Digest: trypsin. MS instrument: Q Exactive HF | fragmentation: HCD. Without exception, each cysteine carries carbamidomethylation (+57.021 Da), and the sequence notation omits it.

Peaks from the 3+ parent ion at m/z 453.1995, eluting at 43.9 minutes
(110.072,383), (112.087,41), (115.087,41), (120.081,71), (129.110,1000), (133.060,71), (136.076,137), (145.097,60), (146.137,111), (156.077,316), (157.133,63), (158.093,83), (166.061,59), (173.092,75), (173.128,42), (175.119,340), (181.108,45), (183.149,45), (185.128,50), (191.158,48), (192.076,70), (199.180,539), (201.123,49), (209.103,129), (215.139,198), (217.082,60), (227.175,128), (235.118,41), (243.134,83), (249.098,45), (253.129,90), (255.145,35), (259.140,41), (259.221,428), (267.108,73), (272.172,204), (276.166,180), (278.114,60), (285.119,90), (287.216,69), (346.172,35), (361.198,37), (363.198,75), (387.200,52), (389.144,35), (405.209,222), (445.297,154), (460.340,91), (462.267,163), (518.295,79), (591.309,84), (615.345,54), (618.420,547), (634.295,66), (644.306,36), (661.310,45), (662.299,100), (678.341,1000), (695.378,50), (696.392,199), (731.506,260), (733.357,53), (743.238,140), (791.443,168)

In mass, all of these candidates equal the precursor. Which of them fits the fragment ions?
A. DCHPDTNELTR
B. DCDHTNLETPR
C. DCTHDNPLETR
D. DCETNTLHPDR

Choose C, DCTHDNPLETR.

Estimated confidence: firm, 99%
Marked peaks: y(1) = 175.119 | y(2) = 276.166 | y(3) = 405.209 | y(4) = 518.295 | y(5) = 615.345 | b(6) = 743.238 | y(1)-NH3 = 158.093 | y(2)-NH3 = 259.140 | y(3)-H2O = 387.200 | H immonium = 110.072 | R-NH3 immonium = 112.087